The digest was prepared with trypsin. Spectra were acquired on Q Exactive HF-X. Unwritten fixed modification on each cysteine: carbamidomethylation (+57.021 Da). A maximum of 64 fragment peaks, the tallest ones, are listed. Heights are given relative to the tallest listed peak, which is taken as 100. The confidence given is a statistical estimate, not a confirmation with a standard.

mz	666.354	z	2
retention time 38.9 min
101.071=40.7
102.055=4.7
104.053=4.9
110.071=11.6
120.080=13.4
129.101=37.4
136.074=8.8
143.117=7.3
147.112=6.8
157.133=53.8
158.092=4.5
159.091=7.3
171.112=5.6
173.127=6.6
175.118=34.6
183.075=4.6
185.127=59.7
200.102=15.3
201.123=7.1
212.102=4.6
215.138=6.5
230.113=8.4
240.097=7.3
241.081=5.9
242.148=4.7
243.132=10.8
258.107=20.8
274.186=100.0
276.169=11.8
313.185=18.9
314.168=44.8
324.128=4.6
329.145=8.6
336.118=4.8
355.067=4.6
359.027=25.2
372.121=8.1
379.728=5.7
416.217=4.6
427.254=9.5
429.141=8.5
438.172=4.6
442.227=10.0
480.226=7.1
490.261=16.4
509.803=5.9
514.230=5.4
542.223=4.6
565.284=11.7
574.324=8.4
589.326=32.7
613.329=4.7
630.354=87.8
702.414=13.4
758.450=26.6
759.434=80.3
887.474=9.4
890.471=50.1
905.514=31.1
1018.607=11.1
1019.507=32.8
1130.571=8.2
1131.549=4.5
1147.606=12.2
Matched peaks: 175.118 y1 | 274.186 y2 | 490.261 y4 | 589.326 y5 | 702.414 y6 | 759.434 y7 | 890.471 y8 | 1019.507 y9 | 185.127 b2 | 313.185 b3 | 442.227 b4 | 158.092 y1-NH3 | 565.284 y10-H2O^2+ | 157.133 a2 | 143.117 internal-GI-CO | 171.112 internal-GI | 173.127 internal-VT-CO | 200.102 internal-AQ | 201.123 internal-VT | 230.113 internal-QE-CO | 240.097 internal-QE-H2O | 258.107 internal-QE | 329.145 internal-AQE | 101.071 imm(Q) | 102.055 imm(E) | 104.053 imm(M)
Possible peptides:
- LAQEMGIVTDVR (confidence 99%)
Mods: none | Molecular formula: C56H98N16O19S | Calculated monoisotopic mass: 1330.6915 Da | Explained intensity: 57% | Bonds covered: 9 of 11 | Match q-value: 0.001 | Measured neutral mass: 1330.693 Da | Residues the ladder does not order: L1-A2, T9-D10